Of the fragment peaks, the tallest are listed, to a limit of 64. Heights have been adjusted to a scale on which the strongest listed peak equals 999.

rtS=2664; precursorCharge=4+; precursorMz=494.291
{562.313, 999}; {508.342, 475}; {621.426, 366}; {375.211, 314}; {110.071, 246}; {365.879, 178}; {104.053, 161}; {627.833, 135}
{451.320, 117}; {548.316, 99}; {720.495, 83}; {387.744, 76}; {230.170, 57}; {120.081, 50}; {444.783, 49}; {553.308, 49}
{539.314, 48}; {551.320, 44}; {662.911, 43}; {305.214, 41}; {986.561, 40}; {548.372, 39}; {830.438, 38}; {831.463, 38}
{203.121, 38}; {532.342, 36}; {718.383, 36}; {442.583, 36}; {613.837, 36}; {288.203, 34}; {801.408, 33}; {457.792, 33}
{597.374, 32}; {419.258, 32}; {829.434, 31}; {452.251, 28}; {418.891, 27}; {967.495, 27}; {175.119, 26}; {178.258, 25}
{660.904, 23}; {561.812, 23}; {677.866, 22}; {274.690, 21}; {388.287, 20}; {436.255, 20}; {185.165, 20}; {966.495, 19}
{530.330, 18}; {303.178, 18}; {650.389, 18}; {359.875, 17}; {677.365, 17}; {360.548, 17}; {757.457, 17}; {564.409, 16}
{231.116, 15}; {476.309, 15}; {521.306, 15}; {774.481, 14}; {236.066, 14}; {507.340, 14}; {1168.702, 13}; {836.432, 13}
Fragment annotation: 104.053 imm M, 110.071 imm H, 203.121 int(MV-CO), 231.116 int(MV), 305.214 intact tag, 375.211 b7³⁺, 387.744 b4²⁺, 418.891 b8³⁺, 451.320 y1, 508.342 y2, 553.308 b7-H2O²⁺, 562.313 b7²⁺, 621.426 y3, 627.833 b8²⁺, 677.365 b9²⁺, 677.866 b9²⁺ M+1, 720.495 y4, 757.457 b4-NH3, 774.481 b4, 986.561 b6
Candidate: (+304.21)-LRAEPDHMVLGK(+304.21), near certain
Mods: a TMTpro tag on the N-terminus and a TMTpro tag on K12
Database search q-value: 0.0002
Protein match: Isoleucine--tRNA ligase, cytoplasmic (Iars1, Q8BU30)
Protein positions: 892-903
Protein's organism: Mus musculus
Residues the ladder does not order: L1-E4, P5-D6

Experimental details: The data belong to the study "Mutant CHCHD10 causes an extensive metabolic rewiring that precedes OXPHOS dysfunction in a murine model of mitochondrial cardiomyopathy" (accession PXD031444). The origin of the sample is Mus musculus. The sample: material: heart. Enzyme: trypsin. How were the spectra acquired? On Orbitrap Fusion Lumos, using HCD.